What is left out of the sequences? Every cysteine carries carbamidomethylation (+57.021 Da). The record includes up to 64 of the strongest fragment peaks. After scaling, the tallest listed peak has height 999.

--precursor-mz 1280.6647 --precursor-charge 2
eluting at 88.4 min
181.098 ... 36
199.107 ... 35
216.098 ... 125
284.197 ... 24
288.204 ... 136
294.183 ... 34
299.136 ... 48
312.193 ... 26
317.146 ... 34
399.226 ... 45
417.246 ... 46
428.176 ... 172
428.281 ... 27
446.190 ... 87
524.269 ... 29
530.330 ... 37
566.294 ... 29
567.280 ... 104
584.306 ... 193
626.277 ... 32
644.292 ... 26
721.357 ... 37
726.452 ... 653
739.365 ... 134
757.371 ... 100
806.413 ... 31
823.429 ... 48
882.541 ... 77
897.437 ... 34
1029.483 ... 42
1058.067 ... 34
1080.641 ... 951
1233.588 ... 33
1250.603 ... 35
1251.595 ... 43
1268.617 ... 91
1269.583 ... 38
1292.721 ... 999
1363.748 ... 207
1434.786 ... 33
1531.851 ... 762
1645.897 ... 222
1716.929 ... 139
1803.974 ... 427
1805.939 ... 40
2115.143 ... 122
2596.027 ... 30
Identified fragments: 288.204 = y2+; 417.246 = y3+; 530.330 = y4+; 726.452 = y6+; 882.541 = y8+; 1080.641 = y10+; 1292.721 = y12+; 1363.748 = y13+; 1434.786 = y14+; 1531.851 = y15+; 1645.897 = y16+; 1716.929 = y17+; 1803.974 = y18+; 2115.143 = y21+; 1058.067 = y21++; 216.098 = b2+; 317.146 = b3+; 446.190 = b4+; 644.292 = b6+; 757.371 = b7+; 1029.483 = b10+; 1268.617 = b13+; 299.136 = b3-H2O+; 428.176 = b4-H2O+; 626.277 = b6-H2O+; 739.365 = b7-H2O+; 897.437 = b9-H2O+; 1250.603 = b13-H2O+; 1251.595 = b13-NH3+; 181.098 = internal-PT-H2O; 199.107 = internal-PT; 294.183 = internal-PTI-H2O; 312.193 = internal-PTI; 399.226 = internal-PTIS; 567.280 = internal-PDPTGV; 584.306 = internal-PTISAN
Interpretation: SQTEPTISANPAAPDPTGVPVIEIR (high)
Formula: C111H182N30O39
Calculated monoisotopic mass: 2559.3180 Da
Precursor error: -1.2 ppm
Backbone bonds with an ion: 17 of 24
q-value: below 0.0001
From protein: Amino acid ABC transporter ATP-binding protein, PAAT family (Pden_3706, A1B8C9)
Protein positions: 2-26
Organism: Paracoccus denitrificans
Neutral mass: 2559.315 Da
Order not fixed by the main ion series: S1-Q2, P5-T6, P14-D15, P16-T17, G18-V19, P20-V21, I24-R25

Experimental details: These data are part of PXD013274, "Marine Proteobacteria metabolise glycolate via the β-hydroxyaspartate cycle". Species: Paracoccus denitrificans PD1222. The sample: strain: PD1222; material: cells; time: mid-exponential phase; extract: SDS lysate, tryptic peptides (SP3). Digest: trypsin. MS instrument: Q Exactive.